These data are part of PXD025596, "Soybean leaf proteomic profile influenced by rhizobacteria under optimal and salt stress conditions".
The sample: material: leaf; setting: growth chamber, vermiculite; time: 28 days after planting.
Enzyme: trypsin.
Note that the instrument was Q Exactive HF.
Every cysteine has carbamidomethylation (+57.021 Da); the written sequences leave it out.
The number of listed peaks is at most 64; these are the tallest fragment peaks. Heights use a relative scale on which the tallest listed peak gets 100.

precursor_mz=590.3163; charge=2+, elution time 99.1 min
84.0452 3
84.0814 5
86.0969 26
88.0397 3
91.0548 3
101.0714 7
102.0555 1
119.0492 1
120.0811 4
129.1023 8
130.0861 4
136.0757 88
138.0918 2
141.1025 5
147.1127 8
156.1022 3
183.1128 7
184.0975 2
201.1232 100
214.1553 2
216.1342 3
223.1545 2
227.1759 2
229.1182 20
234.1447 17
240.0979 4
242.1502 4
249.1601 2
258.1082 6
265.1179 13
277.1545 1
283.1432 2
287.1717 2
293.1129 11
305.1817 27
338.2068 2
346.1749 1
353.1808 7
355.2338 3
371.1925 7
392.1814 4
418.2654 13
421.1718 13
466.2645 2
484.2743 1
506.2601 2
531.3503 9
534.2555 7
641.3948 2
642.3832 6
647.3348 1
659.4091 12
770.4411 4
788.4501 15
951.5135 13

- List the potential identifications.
  DLYEQLIASK
Assignment confidence: 0.99

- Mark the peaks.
  147.1127 [y1], 234.1447 [y2], 305.1817 [y3], 418.2654 [y4], 531.3503 [y5], 659.4091 [y6], 788.4501 [y7], 951.5135 [y8], 229.1182 [b2], 392.1814 [b3], 129.1023 [y1-H2O], 130.0861 [y1-NH3], 216.1342 [y2-H2O], 287.1717 [y3-H2O], 641.3948 [y6-H2O], 642.3832 [y6-NH3], 770.4411 [y7-H2O], 88.0397 [a1], 201.1232 [a2], 214.1553 [internal QL-CO], 227.1759 [internal LI], 240.0979 [internal EQ-H2O], 242.1502 [internal QL], 249.1601 [internal LY-CO], 258.1082 [internal EQ], 265.1179 [internal YE-CO], 277.1545 [internal LY], 293.1129 [internal YE], 353.1808 [internal EQL-H2O], 355.2338 [internal QLI], 371.1925 [internal EQL], 421.1718 [internal YEQ], 484.2743 [internal EQLI], 534.2555 [internal LYEQ], 84.0452 [Imm-E-H2O], 84.0814 [Imm-K-NH3], 86.0969 [Imm-L/I], 101.0714 [Imm-Q], 102.0555 [Imm-E], 136.0757 [Imm-Y]

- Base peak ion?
  The m/z 201.1232 peak is a2, meaning the first 2 residues (DL), charge 1+, minus CO.

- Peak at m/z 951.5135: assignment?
  m/z 951.5135 is y8: the last 8 residues (YEQLIASK), charge 1+.

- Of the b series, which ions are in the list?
  b2 and b3.